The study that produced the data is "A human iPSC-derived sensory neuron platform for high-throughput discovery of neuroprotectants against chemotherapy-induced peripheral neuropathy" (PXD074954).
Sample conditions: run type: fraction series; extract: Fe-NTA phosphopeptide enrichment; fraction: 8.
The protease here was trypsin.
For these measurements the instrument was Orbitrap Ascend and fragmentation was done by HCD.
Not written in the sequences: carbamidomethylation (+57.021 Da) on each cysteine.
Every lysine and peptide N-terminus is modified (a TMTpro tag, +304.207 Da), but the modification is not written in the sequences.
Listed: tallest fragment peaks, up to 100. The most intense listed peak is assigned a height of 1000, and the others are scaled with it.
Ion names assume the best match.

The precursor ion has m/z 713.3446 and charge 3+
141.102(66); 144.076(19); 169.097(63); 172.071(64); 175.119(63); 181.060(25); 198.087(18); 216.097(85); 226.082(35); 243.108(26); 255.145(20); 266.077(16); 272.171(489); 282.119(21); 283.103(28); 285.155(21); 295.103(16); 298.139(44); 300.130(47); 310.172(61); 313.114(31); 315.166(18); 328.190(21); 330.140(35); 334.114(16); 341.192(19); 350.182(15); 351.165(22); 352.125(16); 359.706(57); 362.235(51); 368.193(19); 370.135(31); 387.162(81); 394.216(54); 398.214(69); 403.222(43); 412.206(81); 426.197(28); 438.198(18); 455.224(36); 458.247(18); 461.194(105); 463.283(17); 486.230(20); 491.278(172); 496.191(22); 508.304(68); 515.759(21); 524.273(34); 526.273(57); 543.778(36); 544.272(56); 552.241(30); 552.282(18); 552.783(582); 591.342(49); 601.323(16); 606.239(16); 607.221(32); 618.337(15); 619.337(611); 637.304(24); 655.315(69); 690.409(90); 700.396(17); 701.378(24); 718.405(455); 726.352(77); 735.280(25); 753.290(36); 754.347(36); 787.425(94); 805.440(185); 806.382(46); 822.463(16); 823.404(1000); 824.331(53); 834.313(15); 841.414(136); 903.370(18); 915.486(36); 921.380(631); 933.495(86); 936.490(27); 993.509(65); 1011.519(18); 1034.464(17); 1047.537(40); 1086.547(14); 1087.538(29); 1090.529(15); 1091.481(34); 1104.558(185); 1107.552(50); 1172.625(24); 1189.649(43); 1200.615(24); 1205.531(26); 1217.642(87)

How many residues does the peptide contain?
Residues: 17.

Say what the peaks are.
* 175.12 = y(1)
* 272.17 = y(2)
* 496.19 = y(4)
* 753.29 = y(6)
* 824.33 = y(7)
* 921.38 = y(8)
* 461.19 = y(8)(2+)
* 1034.46 = y(9)
* 1091.48 = y(10)
* 1205.53 = y(11)
* 362.24 = b(1)
* 491.28 = b(2)
* 619.34 = b(3)
* 718.41 = b(4)
* 805.44 = b(5)
* 933.50 = b(6)
* 1047.54 = b(7)
* 1104.56 = b(8)
* 1217.64 = b(9)
* 255.15 = y(2)-NH3
* 341.19 = y(3)-H3PO4
* 398.21 = y(4)-H3PO4
* 526.27 = y(5)-H3PO4
* 606.24 = y(5)-H2O
* 607.22 = y(5)-NH3
* 655.32 = y(6)-H3PO4
* 735.28 = y(6)-H2O
* 726.35 = y(7)-H3PO4
* 823.40 = y(8)-H3PO4
* 903.37 = y(8)-H2O
* 412.21 = y(8)-H3PO4(2+)
* 936.49 = y(9)-H3PO4
* 993.51 = y(10)-H3PO4
* 1107.55 = y(11)-H3PO4
* 601.32 = b(3)-H2O
* 700.40 = b(4)-H2O
* 701.38 = b(4)-NH3
* 787.43 = b(5)-H2O
* 915.49 = b(6)-H2O
* 1086.55 = b(8)-H2O
* 1087.54 = b(8)-NH3
* 1200.62 = b(9)-NH3
* 463.28 = a(2)
* 591.34 = a(3)
* 690.41 = a(4)
* 1189.65 = a(9)
* 141.10 = int PA-CO
* 144.08 = int NG-CO
* 169.10 = int PA
* 172.07 = int NG
* 198.09 = int SQ-H2O
* 216.10 = int SQ
* 243.11 = int QN
* 285.16 = int NGL
* 298.14 = int PAE
* 300.13 = int QNG
* 315.17 = int QVS
* 330.14 = int SQN
* 387.16 = int SQNG
* 426.20 = int PAEQ

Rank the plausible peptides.
GEQVSQNGLPAEQGS[+79.9663]PR 99%

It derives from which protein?
Spectrin beta chain, non-erythrocytic 1 (SPTBN1, Q01082), residues 2124 to 2140.

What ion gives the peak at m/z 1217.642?
That peak, m/z 1217.642, is b(9): the first 9 residues (GEQVSQNGL), charge 1+.

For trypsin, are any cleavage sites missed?
No, none.